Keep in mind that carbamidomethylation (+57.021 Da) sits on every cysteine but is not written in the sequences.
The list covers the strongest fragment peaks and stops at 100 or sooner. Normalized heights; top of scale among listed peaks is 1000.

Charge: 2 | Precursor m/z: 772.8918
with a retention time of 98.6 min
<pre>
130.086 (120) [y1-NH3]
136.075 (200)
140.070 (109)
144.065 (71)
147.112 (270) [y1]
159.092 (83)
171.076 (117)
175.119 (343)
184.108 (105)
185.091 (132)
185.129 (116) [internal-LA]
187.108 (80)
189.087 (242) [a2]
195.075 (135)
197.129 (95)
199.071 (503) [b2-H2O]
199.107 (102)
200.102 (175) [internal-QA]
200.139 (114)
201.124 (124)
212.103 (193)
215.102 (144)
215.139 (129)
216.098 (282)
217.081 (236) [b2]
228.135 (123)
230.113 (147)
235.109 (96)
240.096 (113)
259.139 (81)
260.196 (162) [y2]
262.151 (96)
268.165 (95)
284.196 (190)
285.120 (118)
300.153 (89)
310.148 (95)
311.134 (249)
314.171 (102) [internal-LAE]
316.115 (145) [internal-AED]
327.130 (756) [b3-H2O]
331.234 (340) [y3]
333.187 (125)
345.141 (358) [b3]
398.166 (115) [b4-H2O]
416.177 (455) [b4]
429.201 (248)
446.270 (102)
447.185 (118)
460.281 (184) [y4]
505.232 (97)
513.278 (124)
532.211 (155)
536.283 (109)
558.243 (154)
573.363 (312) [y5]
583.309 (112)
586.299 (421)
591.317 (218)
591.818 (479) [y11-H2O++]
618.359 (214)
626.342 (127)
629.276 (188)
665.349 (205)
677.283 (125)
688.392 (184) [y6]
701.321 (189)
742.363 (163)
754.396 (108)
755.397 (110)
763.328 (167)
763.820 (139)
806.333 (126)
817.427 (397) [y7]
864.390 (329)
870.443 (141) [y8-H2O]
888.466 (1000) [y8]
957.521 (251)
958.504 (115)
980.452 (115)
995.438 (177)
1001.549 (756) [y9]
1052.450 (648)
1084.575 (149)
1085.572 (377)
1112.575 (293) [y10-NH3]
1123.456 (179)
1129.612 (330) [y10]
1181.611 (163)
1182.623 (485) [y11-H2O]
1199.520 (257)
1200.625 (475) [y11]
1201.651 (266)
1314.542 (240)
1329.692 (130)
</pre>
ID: DTQAQLAEDIEALK
How sure: almost certain
Modifications: none
Formula: C65H109N17O26
Precursor mass error: -2.5 ppm
Share of listed intensity explained: 45%
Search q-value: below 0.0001
Precursor neutral mass: 1543.769 Da
Likely co-fragmented peptide: QTDFGMYDYFTR/2 at m/z 772.33, with y1 (175.12) | b2 (230.11) | y4 (586.30) | y5 (701.32) | y6 (864.39) | y8 (1052.45) | y9 (1199.52) | y10 (1314.54)

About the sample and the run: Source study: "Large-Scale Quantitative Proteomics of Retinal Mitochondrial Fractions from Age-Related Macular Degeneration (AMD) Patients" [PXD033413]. Origin (species): Homo sapiens. The sample: material: retinal pigment epithelium, organelle-enriched fraction; clinical group: no AMD (Minnesota Grading System stage 1). The protease here was trypsin. Mass spectrometer used: Orbitrap Fusion Lumos.